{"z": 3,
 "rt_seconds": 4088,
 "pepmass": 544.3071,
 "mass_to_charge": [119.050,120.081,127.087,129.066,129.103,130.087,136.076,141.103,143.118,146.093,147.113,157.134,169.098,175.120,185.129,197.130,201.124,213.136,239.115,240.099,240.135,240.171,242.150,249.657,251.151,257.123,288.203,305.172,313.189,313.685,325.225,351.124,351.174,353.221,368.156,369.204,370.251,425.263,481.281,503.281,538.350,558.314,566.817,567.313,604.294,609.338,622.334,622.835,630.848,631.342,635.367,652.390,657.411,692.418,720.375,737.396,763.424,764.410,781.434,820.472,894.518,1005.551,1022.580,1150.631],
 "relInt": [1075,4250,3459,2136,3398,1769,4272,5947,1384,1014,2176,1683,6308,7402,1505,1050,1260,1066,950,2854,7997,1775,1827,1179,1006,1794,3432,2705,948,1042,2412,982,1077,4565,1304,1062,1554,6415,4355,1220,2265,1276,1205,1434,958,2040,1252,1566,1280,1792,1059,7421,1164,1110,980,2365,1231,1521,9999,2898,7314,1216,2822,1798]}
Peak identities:
* 175.120 = y1+ +R
* 288.203 = y2+ +L
* 425.263 = y3+ +H
* 213.136 = y3++
* 538.350 = y4+ +I
* 652.390 = y5+ +N
* 781.434 = y6+ +E
* 894.518 = y7+ +L
* 1022.580 = y8+ +Q
* 1150.631 = y9+ +Q
* 169.098 = b2+ +PA
* 240.135 = b3+ +A
* 353.221 = b4+ +L
* 481.281 = b5+ +Q
* 609.338 = b6+ +Q
* 737.396 = b7+ +Q
* 635.367 = y5-NH3+
* 763.424 = y6-H2O+
* 764.410 = y6-NH3+
* 1005.551 = y8-NH3+
* 503.281 = y8-NH3++
* 566.817 = y9-H2O++
* 567.313 = y9-NH3++
* 630.848 = y10-H2O++
* 631.342 = y10-NH3++
* 720.375 = b7-NH3+
* 141.103 = a2+
* 325.225 = a4+
* 157.134 = internal-AL-CO
* 185.129 = internal-AL
* 242.150 = internal-LQ
* 251.151 = internal-IH
* 257.123 = internal-QQ
* 313.189 = internal-ALQ
Proposed sequence: PAALQQQLENIHLR
Assignment confidence: near certain, 99%
Close rivals: none found
Molecular formula: C71H119N23O21
Explained intensity: 67%
Backbone bonds with an ion: 12 of 13
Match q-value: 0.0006
Source protein: COMM domain-containing protein 10 (COMMD10, Q9Y6G5)
Location: 89-102
Measured neutral mass: 1629.899 Da
Stretches of unproven order: P1-A2

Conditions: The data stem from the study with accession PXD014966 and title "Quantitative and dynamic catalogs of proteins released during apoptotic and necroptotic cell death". Sample origin: Homo sapiens. The study maps proteins released by human myeloid cells undergoing TNF-induced apoptosis or necroptosis using label-free proteomics in time-course experiments. These runs are total proteomes of cells treated with vehicle, a caspase inhibitor, or TNF plus a SMAC mimetic for 1 to 7 hours. Conditions of this sample: time: 7 h; method: label-free. Digestion: trypsin. Fragmented by HCD.